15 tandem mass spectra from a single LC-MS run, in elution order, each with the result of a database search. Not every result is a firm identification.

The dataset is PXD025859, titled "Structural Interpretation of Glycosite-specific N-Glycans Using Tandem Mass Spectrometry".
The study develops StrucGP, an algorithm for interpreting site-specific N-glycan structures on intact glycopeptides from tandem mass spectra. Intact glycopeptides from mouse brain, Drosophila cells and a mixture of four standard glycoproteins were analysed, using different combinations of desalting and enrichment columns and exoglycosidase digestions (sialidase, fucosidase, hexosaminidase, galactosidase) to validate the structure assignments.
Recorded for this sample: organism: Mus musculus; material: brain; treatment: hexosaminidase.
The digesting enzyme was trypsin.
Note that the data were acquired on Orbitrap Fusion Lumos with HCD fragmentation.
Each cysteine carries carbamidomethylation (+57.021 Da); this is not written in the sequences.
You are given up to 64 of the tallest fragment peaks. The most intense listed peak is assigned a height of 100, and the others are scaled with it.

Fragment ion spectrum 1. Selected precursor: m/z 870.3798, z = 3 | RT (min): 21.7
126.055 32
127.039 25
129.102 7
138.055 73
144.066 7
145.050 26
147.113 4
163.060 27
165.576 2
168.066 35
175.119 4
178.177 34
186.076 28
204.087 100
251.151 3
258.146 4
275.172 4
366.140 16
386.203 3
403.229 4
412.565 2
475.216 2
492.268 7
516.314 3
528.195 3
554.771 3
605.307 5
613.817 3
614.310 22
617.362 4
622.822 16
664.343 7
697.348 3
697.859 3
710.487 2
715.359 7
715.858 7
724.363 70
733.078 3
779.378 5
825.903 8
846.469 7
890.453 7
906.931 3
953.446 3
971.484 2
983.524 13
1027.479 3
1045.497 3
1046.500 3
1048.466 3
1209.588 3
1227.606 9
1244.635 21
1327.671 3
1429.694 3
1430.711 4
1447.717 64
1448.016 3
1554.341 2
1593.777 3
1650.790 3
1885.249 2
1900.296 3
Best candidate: FN[+1362.4808]HTQTIQQK with an M+2 precursor (confidence 90%)
Chemical formula: C106H171N19O56
Share of listed intensity explained: 64%
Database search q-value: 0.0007
Order not fixed by the main ion series: F1-N2, T4-Q5
Fragment assignments:
y_1+	147.113
y_2+	275.172
y_3+	403.229
y_4+	516.314
y_5+	617.362
y_7+	846.469
y_8+	983.524
y_8++	492.268
y_1-H2O+	129.102
y_2-NH3+	258.146
y_3-NH3+	386.203
b_8-NH3+	953.446
HexNAc fragment	138.055
HexNAc fragment	144.066
HexNAc-2H2O	168.066
HexNAc-H2O	186.076
HexNAc	204.087
HexHexNAc	366.140
Hex2HexNAc	528.195
Y0++	622.822
Y1++	724.363
Y2++	825.903
Y3++	906.931
Y0+	1244.635
Y1+	1447.717
Y1+Fuc+	1593.777
Y2+	1650.790

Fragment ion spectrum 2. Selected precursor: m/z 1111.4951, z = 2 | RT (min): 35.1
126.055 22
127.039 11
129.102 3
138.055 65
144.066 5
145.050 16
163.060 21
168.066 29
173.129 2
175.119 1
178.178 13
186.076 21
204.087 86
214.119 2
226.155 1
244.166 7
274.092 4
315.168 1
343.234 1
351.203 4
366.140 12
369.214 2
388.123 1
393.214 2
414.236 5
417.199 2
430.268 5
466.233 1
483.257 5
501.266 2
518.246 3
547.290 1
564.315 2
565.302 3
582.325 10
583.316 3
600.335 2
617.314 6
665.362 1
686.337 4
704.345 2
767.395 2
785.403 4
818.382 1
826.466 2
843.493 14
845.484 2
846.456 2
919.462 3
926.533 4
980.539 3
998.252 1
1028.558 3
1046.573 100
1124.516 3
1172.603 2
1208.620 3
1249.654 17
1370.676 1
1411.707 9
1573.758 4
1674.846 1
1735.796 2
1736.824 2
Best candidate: TVN[+1378.4757]VSVPK (confidence 90%)
Chemical formula: C89H152N12O52
Error: +6.2 ppm
Share of listed intensity explained: 71%
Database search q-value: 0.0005
Order not fixed by the main ion series: T1-N3, P7-K8
Fragment assignments:
y_2+	244.166
y_3+	343.234
y_4+	430.268
b_3+	315.168
b_4+	414.236
b_5+	501.266
b_6+	600.335
y_1-H2O+	129.102
y_2-H2O+	226.155
b_5-H2O+	483.257
b_6-H2O+	582.325
a_2+	173.129
HexNAc fragment	138.055
HexNAc fragment	144.066
HexNAc-2H2O	168.066
HexNAc-H2O	186.076
HexNAc	204.087
HexHexNAc	366.140
Y0+	843.493
Y1+	1046.573
Y2+	1249.654
Y3+	1411.707
Y4+	1573.758
internal-VN	214.119

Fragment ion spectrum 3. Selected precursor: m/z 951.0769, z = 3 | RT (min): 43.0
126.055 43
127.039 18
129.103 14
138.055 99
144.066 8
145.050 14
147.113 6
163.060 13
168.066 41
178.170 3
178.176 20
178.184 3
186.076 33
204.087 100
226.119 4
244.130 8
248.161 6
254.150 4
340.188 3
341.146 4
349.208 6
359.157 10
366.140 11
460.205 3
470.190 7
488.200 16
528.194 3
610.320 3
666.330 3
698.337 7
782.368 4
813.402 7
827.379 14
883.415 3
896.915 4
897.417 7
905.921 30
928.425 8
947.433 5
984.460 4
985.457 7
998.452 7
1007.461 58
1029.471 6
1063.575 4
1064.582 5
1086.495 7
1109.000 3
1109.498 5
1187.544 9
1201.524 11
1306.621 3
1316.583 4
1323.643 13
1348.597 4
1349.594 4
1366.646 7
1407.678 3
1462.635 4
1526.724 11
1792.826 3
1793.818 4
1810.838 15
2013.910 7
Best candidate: KDDEPLETTGDFNTTK carrying about 1038 Da of N-glycan of unsettled composition, taking the precursor as the M+2 isotope peak (confidence 90%)
Fragment assignments:
y_1+	147.113
y_2+	248.161
y_3+	349.208
y_5+	610.320
y_7+	782.368
y_8+	883.415
y_9+	984.460
y_12+	1323.643
b_2+	244.130
b_3+	359.157
b_4+	488.200
b_6+	698.337
b_7+	827.379
b_8+	928.425
b_9+	1029.471
b_10+	1086.495
b_11+	1201.524
b_12+	1348.597
b_13+	1462.635
y_1-H2O+	129.103
y_12-NH3+	1306.621
b_2-H2O+	226.119
b_3-H2O+	341.146
b_4-H2O+	470.190
a_4+	460.205
HexNAc fragment	138.055
HexNAc fragment	144.066
HexNAc-2H2O	168.066
HexNAc-H2O	186.076
HexNAc	204.087
HexHexNAc	366.140
Hex2HexNAc	528.194
Y0++	905.921
Y1++	1007.461
Y2++	1109.000
Y0+	1810.838
Y1+	2013.910
internal-EPL	340.188
Y2++ isotope	1109.498
b_12+ isotope	1349.594

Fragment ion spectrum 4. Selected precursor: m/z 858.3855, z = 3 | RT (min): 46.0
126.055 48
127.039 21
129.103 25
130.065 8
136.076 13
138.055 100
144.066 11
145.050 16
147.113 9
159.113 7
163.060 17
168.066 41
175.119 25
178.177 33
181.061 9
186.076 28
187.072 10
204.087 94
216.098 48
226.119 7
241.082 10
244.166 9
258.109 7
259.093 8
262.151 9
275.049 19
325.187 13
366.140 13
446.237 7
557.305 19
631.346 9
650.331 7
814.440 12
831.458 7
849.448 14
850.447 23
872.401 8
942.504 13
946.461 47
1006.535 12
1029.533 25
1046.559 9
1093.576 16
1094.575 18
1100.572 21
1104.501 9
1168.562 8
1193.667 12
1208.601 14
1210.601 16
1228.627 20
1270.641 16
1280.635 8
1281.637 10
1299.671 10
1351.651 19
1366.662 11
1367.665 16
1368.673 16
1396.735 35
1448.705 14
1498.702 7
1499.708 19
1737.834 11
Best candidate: unknown

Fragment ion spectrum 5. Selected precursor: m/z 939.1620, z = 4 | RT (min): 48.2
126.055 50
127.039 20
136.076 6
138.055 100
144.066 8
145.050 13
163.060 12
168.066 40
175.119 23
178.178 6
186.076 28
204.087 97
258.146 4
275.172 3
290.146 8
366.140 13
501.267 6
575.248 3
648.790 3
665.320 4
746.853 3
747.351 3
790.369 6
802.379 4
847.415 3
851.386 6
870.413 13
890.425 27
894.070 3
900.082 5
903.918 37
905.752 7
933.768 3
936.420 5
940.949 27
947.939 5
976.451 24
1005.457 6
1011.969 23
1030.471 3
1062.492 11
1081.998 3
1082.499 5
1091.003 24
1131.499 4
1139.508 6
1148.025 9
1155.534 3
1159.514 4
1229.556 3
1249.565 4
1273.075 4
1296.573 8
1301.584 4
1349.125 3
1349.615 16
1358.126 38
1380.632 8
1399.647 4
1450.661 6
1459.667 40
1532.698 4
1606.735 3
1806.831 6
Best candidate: IGSYN[+1038.3751]GTAGDSLSYHQGRPFSTEDR (confidence 90%)
Chemical formula: C155H237N37O71
Error: +3.1 ppm
Share of listed intensity explained: 67%
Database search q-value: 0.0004
Order not fixed by the main ion series: S11-L12, H15-R18, P19-E23
Fragment assignments:
y_1+	175.119
y_2+	290.146
y_7+	851.386
y_11++	665.320
y_12++	746.853
y_13++	790.369
y_15++	890.425
y_16++	947.939
y_17++	976.451
y_18++	1011.969
y_19++	1062.492
y_20++	1091.003
y_21++	1148.025
y_22++	1229.556
y_23++	1273.075
y_24++	1301.584
b_3+	258.146
y_20-H2O++	1081.998
y_20-NH3++	1082.499
y_21-NH3++	1139.508
b_6-NH3+	575.248
HexNAc fragment	138.055
HexNAc fragment	144.066
HexNAc-2H2O	168.066
HexNAc-H2O	186.076
HexNAc	204.087
HexHexNAc	366.140
Y0+++	905.752
Y0++	1358.126
Y1++	1459.667
Y1+Fuc++	1532.698
immonium Y	136.076
y_12++ isotope	747.351

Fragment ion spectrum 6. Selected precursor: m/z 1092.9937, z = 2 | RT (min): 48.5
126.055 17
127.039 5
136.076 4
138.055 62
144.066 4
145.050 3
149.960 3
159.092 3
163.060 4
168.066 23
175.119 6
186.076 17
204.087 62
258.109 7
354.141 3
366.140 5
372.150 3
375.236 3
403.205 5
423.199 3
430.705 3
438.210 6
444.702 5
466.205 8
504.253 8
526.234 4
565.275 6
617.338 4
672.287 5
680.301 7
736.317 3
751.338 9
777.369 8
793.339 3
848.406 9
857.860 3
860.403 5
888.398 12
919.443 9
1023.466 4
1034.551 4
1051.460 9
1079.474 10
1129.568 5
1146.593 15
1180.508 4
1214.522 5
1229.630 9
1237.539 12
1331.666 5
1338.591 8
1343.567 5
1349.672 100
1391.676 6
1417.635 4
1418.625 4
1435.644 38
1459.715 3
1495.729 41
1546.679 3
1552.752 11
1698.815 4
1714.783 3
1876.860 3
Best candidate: WEN[+1038.3751]QTLSLR (confidence 90%)
Chemical formula: C90H145N17O45
Error: +6.8 ppm
Share of listed intensity explained: 55%
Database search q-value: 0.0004
Order not fixed by the main ion series: W1-L6, S7-L8
Fragment assignments:
y_1+	175.119
y_3+	375.236
HexNAc fragment	138.055
HexNAc fragment	144.066
HexNAc-2H2O	168.066
HexNAc-H2O	186.076
HexNAc	204.087
HexHexNAc	366.140
Y0+	1146.593
Y1+	1349.672
Y1+Fuc+	1495.729
Y2+	1552.752
Y2+Fuc+	1698.815
Y3+	1714.783
Y4+	1876.860
internal-ENQ-H2O	354.141
internal-ENQ	372.150
immonium W	159.092

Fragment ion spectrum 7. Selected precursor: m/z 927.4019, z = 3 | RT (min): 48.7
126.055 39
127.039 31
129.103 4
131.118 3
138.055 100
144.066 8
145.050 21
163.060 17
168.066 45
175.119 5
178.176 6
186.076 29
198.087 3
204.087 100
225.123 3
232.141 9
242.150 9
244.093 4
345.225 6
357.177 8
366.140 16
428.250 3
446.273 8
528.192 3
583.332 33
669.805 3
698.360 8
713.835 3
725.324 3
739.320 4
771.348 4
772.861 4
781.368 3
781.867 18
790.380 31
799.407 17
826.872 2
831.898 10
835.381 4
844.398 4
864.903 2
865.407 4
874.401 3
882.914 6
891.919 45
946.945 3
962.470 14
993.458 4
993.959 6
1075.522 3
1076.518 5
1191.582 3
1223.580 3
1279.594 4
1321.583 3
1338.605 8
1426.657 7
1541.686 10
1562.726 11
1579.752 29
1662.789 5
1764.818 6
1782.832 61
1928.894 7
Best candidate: IQDFN[+1200.4280]YTDHTLGR (confidence 90%)
Chemical formula: C115H178N22O57
Error: +4.8 ppm
Share of listed intensity explained: 72%
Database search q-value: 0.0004
Order not fixed by the main ion series: I1-Q2
Fragment assignments:
y_1+	175.119
y_2+	232.141
y_3+	345.225
y_4+	446.273
y_5+	583.332
y_6+	698.360
y_7+	799.407
y_8+	962.470
y_9+	1076.518
y_10+	1223.580
y_11+	1338.605
y_11++	669.805
b_2+	242.150
b_3+	357.177
y_11-NH3+	1321.583
y_12-NH3++	725.324
b_2-NH3+	225.123
HexNAc fragment	138.055
HexNAc fragment	144.066
HexNAc-2H2O	168.066
HexNAc-H2O	186.076
HexNAc	204.087
HexHexNAc	366.140
Hex2HexNAc	528.192
Y0++	790.380
Y1++	891.919
Y2++	993.458
Y0+	1579.752
Y1+	1782.832
Y1+Fuc+	1928.894
internal-QD	244.093
Y2++ isotope	993.959

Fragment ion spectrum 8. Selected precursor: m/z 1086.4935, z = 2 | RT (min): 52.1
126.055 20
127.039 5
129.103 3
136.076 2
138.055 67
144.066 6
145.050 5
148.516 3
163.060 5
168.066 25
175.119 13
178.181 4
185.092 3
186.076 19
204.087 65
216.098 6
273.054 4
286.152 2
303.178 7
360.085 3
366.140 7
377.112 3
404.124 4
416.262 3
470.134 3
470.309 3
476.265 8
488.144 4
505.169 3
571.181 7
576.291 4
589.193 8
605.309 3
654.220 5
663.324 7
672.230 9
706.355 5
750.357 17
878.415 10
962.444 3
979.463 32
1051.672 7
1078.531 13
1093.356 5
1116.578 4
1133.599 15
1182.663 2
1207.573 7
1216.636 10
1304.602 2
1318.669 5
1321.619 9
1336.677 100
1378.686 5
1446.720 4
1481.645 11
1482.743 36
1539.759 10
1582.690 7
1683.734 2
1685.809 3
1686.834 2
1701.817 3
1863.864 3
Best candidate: LSN[+1038.3751]LTEGMLR (confidence 90%)
Chemical formula: C87H150N16O45S
Error: +2.9 ppm
Share of listed intensity explained: 57%
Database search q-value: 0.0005
Order not fixed by the main ion series: L1-L4, G7-L9
Fragment assignments:
y_1+	175.119
y_4+	476.265
y_5+	605.309
y_6+	706.355
HexNAc fragment	138.055
HexNAc fragment	144.066
HexNAc-2H2O	168.066
HexNAc-H2O	186.076
HexNAc	204.087
HexHexNAc	366.140
Y0+	1133.599
Y1+	1336.677
Y1+Fuc+	1482.743
Y2+	1539.759
Y2+Fuc+	1685.809
Y3+	1701.817
Y4+	1863.864

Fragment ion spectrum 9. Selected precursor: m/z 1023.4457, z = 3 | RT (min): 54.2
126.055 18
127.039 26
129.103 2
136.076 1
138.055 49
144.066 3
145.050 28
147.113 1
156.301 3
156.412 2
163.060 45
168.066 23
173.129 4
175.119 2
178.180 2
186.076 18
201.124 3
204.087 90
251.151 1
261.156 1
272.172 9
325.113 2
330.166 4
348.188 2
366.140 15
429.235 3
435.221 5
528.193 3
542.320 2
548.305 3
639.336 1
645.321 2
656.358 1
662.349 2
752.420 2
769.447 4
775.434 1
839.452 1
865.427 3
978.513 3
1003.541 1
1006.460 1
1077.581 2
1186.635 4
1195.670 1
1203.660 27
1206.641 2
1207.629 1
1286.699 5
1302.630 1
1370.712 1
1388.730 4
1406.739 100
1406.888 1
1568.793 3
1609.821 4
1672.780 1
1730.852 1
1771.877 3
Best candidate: SLEVLNLSSNK plus an N-glycan near 1865 Da; its composition is open (confidence 90%)
Fragment assignments:
y_1+	147.113
y_2+	261.156
y_3+	348.188
y_4+	435.221
y_5+	548.305
y_6+	662.349
y_7+	775.434
y_9+	1003.541
b_2+	201.124
b_3+	330.166
b_4+	429.235
b_5+	542.320
b_6+	656.358
b_7+	769.447
y_1-H2O+	129.103
y_6-NH3+	645.321
b_6-NH3+	639.336
b_7-NH3+	752.420
b_8-NH3+	839.452
a_2+	173.129
HexNAc fragment	138.055
HexNAc fragment	144.066
HexNAc-2H2O	168.066
HexNAc-H2O	186.076
HexNAc	204.087
HexHexNAc	366.140
Hex2HexNAc	528.193
Y0+	1203.660
Y1+	1406.739
Y2+	1609.821
Y3+	1771.877

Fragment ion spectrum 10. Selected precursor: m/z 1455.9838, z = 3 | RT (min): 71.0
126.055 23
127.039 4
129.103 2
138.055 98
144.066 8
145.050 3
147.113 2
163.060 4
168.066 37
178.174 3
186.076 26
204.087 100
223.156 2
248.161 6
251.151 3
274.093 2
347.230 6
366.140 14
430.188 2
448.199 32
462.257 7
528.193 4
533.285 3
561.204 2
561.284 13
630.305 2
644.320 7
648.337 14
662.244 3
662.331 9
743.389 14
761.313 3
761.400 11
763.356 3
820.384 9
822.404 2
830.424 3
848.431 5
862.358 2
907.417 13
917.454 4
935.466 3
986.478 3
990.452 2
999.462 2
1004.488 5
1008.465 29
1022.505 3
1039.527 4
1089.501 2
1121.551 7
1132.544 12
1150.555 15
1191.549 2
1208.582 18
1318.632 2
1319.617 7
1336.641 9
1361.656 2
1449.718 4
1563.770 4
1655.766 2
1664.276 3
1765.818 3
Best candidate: FYHITVSSSQPNSSNDNIQSITSGDWDVTK plus an N-glycan near 1038 Da; its composition is open (confidence 90%)
Fragment assignments:
y_1+	147.113
y_2+	248.161
y_3+	347.230
y_4+	462.257
y_5+	648.337
y_6+	763.356
y_7+	820.384
y_8+	907.417
y_9+	1008.465
y_10+	1121.551
y_11+	1208.582
y_12+	1336.641
y_13+	1449.718
y_14+	1563.770
y_20++	1089.501
b_3+	448.199
b_4+	561.284
b_5+	662.331
b_6+	761.400
b_7+	848.431
b_8+	935.466
b_9+	1022.505
b_10+	1150.555
b_12+	1361.656
y_1-H2O+	129.103
y_9-H2O+	990.452
y_11-NH3+	1191.549
y_12-H2O+	1318.632
y_12-NH3+	1319.617
b_3-H2O+	430.188
b_5-H2O+	644.320
b_6-H2O+	743.389
b_7-H2O+	830.424
b_8-H2O+	917.454
b_9-H2O+	1004.488
b_10-H2O+	1132.544
a_4+	533.285
HexNAc fragment	138.055
HexNAc fragment	144.066
HexNAc-2H2O	168.066
HexNAc-H2O	186.076
HexNAc	204.087
HexHexNAc	366.140
Hex2HexNAc	528.193
Y0++	1664.276
Y1++	1765.818
internal-HI-CO	223.156
internal-HI	251.151

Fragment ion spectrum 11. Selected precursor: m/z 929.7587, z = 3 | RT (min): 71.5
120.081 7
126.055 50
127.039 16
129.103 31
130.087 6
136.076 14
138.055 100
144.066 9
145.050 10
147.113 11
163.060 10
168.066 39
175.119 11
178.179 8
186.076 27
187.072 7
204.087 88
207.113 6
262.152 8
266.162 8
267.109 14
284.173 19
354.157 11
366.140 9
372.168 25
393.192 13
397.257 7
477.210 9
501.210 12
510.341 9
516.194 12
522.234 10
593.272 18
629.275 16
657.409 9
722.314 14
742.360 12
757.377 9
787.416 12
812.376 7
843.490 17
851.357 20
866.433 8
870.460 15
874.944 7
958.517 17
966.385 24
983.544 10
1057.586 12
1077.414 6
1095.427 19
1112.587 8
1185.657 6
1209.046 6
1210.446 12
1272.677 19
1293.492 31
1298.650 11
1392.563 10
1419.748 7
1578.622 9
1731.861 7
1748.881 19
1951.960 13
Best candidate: ASGNFSQVDWFLIHK with an N-glycan of about 1038 Da, composition not settled (confidence 90%)
Fragment assignments:
y_1+	147.113
y_2+	284.173
y_3+	397.257
y_4+	510.341
y_5+	657.409
y_6+	843.490
y_7+	958.517
y_8+	1057.586
y_10+	1272.677
y_11+	1419.748
b_5+	477.210
y_1-H2O+	129.103
y_1-NH3+	130.087
y_2-H2O+	266.162
HexNAc fragment	138.055
HexNAc fragment	144.066
HexNAc-2H2O	168.066
HexNAc-H2O	186.076
HexNAc	204.087
HexHexNAc	366.140
Y0++	874.944
Y0+	1748.881
Y1+	1951.960
immonium F	120.081

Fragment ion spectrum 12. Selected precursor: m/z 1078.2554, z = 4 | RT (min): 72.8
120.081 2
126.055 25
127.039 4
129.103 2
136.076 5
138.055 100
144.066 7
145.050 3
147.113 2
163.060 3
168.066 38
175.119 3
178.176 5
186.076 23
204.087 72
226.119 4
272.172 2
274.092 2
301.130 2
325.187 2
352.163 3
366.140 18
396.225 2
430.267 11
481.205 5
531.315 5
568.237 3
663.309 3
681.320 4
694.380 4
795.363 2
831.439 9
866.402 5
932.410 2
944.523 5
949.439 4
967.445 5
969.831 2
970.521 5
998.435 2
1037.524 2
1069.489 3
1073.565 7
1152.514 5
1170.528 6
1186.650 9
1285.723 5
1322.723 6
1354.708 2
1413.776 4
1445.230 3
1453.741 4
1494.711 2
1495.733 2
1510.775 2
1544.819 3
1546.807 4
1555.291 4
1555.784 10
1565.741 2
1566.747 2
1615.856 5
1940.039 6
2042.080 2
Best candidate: VDHESLNATPQVAMQVLEIHYTPSVK carrying about 1404 Da of N-glycan of unsettled composition (confidence 90%)
Fragment assignments:
y_1+	147.113
y_4+	430.267
y_5+	531.315
y_6+	694.380
y_7+	831.439
y_8+	944.523
y_9+	1073.565
y_10+	1186.650
y_10+++	396.225
y_11+	1285.723
y_12+	1413.776
y_13+	1544.819
y_14+	1615.856
y_17+	1940.039
y_17++	970.521
b_3+	352.163
b_4+	481.205
b_5+	568.237
b_6+	681.320
b_7+	795.363
b_8+	866.402
b_9+	967.445
y_1-H2O+	129.103
b_6-H2O+	663.309
b_9-H2O+	949.439
HexNAc fragment	138.055
HexNAc fragment	144.066
HexNAc-2H2O	168.066
HexNAc-H2O	186.076
HexNAc	204.087
HexHexNAc	366.140
Y0++	1453.741
Y1++	1555.291
internal-PQ	226.119
internal-HY	301.130
internal-PQV	325.187
immonium Y	136.076
Y1++ isotope	1555.784

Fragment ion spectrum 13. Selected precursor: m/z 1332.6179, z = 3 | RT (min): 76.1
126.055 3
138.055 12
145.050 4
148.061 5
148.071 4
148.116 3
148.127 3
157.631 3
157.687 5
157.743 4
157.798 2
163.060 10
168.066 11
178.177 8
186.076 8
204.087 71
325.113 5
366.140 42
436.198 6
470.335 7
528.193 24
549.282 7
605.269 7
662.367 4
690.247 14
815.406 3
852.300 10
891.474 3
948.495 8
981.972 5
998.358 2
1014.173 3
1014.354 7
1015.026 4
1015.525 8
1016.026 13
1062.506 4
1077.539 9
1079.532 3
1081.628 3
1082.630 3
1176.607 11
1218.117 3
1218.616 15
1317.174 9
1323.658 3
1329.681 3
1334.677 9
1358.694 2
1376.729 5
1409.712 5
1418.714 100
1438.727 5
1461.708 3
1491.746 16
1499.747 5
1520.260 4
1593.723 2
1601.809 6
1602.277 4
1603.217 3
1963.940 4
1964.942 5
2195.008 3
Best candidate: GSQGQFPLTQN[+1362.4808]VTVVEGGTAILTCR (confidence 90%)
Chemical formula: C164H271N35O77S
Error: +5.8 ppm
Share of listed intensity explained: 61%
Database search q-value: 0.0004
Order not fixed by the main ion series: G1-F6, P7-L8, T9-V12, T13-V14, G18-A20, T23-R25
Fragment assignments:
y_3+	436.198
y_4+	549.282
y_5+	662.367
y_8+	891.474
y_9+	948.495
y_10+	1077.539
y_11+	1176.607
y_13+	1376.729
b_6+	605.269
b_8+	815.406
HexNAc fragment	138.055
HexNAc-2H2O	168.066
HexNAc-H2O	186.076
HexNAc	204.087
HexHexNAc	366.140
Hex2HexNAc	528.193
Y0++	1317.174
Y1++	1418.714
Y1+Fuc++	1491.746
Y2++	1520.260

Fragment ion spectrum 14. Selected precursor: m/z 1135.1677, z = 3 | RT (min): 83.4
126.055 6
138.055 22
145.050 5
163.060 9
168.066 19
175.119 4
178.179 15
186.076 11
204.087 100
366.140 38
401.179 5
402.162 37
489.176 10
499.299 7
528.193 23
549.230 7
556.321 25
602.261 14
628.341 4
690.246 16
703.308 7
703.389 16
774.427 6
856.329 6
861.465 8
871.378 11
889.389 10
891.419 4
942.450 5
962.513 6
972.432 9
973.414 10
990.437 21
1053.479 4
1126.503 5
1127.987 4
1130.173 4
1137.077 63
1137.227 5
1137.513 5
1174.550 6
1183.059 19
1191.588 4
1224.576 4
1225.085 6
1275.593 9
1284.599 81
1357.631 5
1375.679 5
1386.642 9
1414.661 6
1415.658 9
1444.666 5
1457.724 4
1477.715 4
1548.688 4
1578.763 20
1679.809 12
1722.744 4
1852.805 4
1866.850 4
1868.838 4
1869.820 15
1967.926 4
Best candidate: NNMEITWTPMN[+1038.3751]ATSAFGPNLR (confidence 90%)
Chemical formula: C142H223N31O61S2
Error: +2.1 ppm
Share of listed intensity explained: 59%
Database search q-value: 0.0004
Order not fixed by the main ion series: N1-E4, P9-A12, P18-L20
Fragment assignments:
y_1+	175.119
y_4+	499.299
y_5+	556.321
y_6+	703.389
y_7+	774.427
y_8+	861.465
y_9+	962.513
y_13+	1375.679
b_4+	489.176
b_5+	602.261
b_6+	703.308
b_7+	889.389
b_8+	990.437
b_7-H2O+	871.378
b_8-H2O+	972.432
b_8-NH3+	973.414
HexNAc fragment	138.055
HexNAc-2H2O	168.066
HexNAc-H2O	186.076
HexNAc	204.087
HexHexNAc	366.140
Hex2HexNAc	528.193
Y0++	1183.059
Y1++	1284.599
Y1+Fuc++	1357.631

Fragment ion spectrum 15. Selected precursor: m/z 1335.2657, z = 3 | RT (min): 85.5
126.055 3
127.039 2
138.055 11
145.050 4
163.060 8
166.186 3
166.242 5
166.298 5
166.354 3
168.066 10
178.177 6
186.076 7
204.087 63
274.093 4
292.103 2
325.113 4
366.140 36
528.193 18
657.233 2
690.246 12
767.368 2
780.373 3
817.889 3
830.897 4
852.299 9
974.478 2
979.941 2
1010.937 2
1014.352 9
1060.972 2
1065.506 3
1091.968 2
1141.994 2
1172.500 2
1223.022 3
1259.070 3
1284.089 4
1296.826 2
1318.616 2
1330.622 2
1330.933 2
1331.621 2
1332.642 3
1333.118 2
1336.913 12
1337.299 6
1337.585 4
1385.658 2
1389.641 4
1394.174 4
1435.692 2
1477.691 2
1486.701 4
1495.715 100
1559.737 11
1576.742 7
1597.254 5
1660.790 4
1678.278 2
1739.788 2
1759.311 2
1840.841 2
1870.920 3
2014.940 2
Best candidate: SVDVYNIMCHVAGITPLPNNGSWSR plus an N-glycan near 1216 Da; its composition is open (confidence 90%)
Fragment assignments:
b_12+	1389.641
b_14+	1559.737
b_14++	780.373
b_15+	1660.790
b_15++	830.897
b_17+	1870.920
HexNAc fragment	138.055
HexNAc-2H2O	168.066
HexNAc-H2O	186.076
HexNAc	204.087
HexHexNAc	366.140
Hex2HexNAc	528.193
Y0++	1394.174
Y1++	1495.715
Y2++	1597.254
Y3++	1678.278
Y4++	1759.311